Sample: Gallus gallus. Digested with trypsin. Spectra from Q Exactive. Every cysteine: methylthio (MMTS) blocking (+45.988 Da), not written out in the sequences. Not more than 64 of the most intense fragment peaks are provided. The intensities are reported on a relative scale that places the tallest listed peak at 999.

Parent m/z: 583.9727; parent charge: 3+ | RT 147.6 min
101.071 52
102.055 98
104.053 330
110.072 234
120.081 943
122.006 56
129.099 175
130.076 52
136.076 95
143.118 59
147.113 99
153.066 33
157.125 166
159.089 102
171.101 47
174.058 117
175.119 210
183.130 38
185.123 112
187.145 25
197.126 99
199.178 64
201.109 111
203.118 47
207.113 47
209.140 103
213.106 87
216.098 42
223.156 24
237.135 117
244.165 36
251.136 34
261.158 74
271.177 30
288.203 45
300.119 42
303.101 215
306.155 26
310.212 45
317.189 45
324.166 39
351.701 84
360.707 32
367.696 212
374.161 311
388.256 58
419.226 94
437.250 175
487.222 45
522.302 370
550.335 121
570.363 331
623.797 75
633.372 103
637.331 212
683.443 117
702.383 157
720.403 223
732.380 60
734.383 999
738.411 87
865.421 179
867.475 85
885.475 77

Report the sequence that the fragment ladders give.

The precursor m/z of 583.9727 at charge 3+ translates to a neutral mass of 1748.896 Da.

y series, C-terminal end first, starting from the mass of water plus a proton (19.018):
y1 175.119: +156.101 = R
y2 288.203: +113.084 = L/I
y4 522.302: +234.099 = maybe A + Y, or F + S, or H + P; order not shown
y5 637.331: +115.029 = D
y6 734.383: +97.052 = P
y7 865.421: +131.038 = M
Final y -> MH+: 884.48 = an unresolved gap

Beginning at a proton (1.007), read the b ions from the N-terminus:
b2 237.135: +236.128 = maybe H + V; order not shown
b3 324.166: +87.031 = S
b4 437.250: +113.084 = L/I
b5 550.335: +113.085 = L/I
b7 738.411: +188.076 = maybe G + M, or S + T; order not shown
b8 885.475: +147.064 = F

Reading, N- to C-terminus: (236.128 Da)SLL(188.076 Da)FMPD(234.099 Da)LR (unresolved stretches are given as masses). Read L as L or I.

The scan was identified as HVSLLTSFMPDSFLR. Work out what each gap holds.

HV weighs 236.127, for the gap of 236.128.
TS weighs 188.080, for the gap of 188.076.
SF weighs 234.100, for the gap of 234.099.
Calculated mass 1748.892 Da; observed 1748.896 Da.

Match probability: 99%
Annotation: 104.05 [immonium M], 110.07 [immonium H], 120.08 [immonium F], 175.12 [y1+], 209.14 [a2+], 237.14 [b2+], 261.16 [int. FL], 271.18 [y2-NH3+], 288.20 [y2+], 300.12 [int. PDS], 306.16 [b3-H2O+], 317.19 [b6-H2O++], 324.17 [b3+], 360.71 [b7-H2O++], 367.70 [y6++], 437.25 [b4+], 522.30 [y4+], 550.34 [b5+], 633.37 [b6-H2O+], 637.33 [y5+], 720.40 [b7-H2O+], 734.38 [y6+], 738.41 [b7+], 865.42 [y7+], 867.48 [b8-H2O+], 885.48 [b8+]